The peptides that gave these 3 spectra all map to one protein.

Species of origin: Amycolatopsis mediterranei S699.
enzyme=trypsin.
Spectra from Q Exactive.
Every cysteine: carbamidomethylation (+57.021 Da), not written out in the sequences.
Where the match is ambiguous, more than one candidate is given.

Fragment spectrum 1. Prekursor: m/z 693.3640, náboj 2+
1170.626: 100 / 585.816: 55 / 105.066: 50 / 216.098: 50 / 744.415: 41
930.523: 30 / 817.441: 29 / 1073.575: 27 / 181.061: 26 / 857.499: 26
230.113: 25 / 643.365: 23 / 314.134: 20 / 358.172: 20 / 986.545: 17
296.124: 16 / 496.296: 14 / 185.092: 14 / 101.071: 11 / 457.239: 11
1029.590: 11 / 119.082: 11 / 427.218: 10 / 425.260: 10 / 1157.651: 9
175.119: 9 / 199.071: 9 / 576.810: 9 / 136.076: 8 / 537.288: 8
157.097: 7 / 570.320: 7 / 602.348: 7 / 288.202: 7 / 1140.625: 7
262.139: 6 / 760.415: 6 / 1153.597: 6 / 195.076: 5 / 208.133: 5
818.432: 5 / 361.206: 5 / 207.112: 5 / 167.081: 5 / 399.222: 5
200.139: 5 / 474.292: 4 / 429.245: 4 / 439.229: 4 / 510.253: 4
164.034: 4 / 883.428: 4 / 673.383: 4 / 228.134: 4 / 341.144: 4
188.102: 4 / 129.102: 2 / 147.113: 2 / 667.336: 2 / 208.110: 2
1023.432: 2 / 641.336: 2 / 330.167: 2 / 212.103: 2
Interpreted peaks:
y1: 175.119
y2: 288.202
y3: 425.260
y4: 496.296
y5: 643.365
y6: 744.415
y7: 857.499
y8: 986.545
y9: 1073.575
y9²⁺: 537.288
y10: 1170.626
y10²⁺: 585.816
b2: 216.098
y10-NH3: 1153.597
y10-H2O²⁺: 576.810
y11-NH3²⁺: 641.336
b2-NH3: 199.071
b3-NH3: 296.124
a2: 188.102
int. PS-CO: 157.097
int. PS-H2O: 167.081
int. PS: 185.092
int. PSE: 314.134
int. SEL: 330.167
int. PSEL: 427.218
imm. Q: 101.071
Interpretation: SQPSELTFAHLR (confident, 99%)
Apparently also in the isolation window: TQQVLGSAGALVDK, 2+, precursor 693.89. Ions: y1 147.113, b2 230.113, y2 262.139, b3 358.172, y3 361.206, b4 457.239, y4 474.292, b5 570.320, y6 602.348, y7 673.383, y8 760.415, y9 817.441, y10 930.523, y11 1029.590, y12 1157.651

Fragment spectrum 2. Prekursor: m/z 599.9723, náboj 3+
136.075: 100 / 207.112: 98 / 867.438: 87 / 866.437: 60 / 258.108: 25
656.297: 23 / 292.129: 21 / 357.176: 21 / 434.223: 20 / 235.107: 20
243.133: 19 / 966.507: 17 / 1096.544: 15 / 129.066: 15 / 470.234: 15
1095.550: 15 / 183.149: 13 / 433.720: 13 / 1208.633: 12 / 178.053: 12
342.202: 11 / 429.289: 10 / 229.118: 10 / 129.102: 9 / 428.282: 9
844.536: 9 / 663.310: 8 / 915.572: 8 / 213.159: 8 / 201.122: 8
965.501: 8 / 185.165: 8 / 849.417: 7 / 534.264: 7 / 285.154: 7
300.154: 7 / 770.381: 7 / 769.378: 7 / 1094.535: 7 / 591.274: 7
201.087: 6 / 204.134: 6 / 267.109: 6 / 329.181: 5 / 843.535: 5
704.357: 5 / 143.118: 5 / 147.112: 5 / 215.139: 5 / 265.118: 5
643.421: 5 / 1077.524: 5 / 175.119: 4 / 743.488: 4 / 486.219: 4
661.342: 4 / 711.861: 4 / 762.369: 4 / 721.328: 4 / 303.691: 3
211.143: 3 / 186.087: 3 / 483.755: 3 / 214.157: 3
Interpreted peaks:
y1: 147.112
y2: 204.134
y4: 470.234
y6: 656.297
y7: 769.378
y8: 866.437
y8²⁺: 433.720
y9: 965.501
y10: 1094.535
b2: 235.107
b3: 292.129
b6: 591.274
b7: 704.357
y1-H2O: 129.102
y10-NH3: 1077.524
a2: 207.112
int. GA: 129.066
int. PI-CO: 183.149
int. VI-CO: 185.165
int. AE: 201.087
int. EV-CO: 201.122
int. PI: 211.143
int. VI: 213.159
int. IE-CO: 215.139
int. EV: 229.118
int. IE: 243.133
int. GAE: 258.108
int. EH: 267.109
int. AEV: 300.154
int. EVI: 342.202
int. GAEV: 357.176
int. PIGEH: 534.264
int. PIGEHE: 663.310
imm. Y: 136.075
y7 13C: 770.381
Interpretation: AYGAEVIEVPIGEHEGK (confident, 99%)

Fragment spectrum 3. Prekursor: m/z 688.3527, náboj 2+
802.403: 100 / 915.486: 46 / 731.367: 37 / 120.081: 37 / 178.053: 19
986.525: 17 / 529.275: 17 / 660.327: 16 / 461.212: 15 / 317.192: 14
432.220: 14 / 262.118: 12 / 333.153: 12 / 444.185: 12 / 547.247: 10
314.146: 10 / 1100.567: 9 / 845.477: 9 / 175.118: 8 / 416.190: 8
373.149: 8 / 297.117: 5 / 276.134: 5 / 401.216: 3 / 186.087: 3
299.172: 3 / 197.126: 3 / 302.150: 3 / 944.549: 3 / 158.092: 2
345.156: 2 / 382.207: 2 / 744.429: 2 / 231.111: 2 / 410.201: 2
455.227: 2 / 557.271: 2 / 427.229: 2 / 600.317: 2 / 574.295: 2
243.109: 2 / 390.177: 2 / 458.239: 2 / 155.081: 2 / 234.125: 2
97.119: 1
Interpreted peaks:
y1: 175.118
y3: 317.192
y4: 432.220
y5: 547.247
y6: 660.327
y7: 731.367
y8: 802.403
y9: 915.486
y9²⁺: 458.239
y10: 986.525
y11: 1100.567
b3: 276.134
b4: 390.177
b5: 461.212
b6: 574.295
y1-NH3: 158.092
b4-NH3: 373.149
b5-NH3: 444.185
b6-NH3: 557.271
int. NA: 186.087
int. FN-CO: 234.125
int. FN: 262.118
int. NAI: 299.172
int. AFN: 333.153
imm. F: 120.081
Interpretation: GAFNAIAALDDAAR (confident, 99%)

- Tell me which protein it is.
  threonine ammonia-lyase (RAM_44045, A0A9R0UDT4).

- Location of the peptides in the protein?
  GAFNAIAALDDAAR (53-66), AYGAEVIEVPIGEHEGK (111-127), SQPSELTFAHLR (233-244).

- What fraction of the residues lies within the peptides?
  Coverage by residue: 43 of 316 (14%).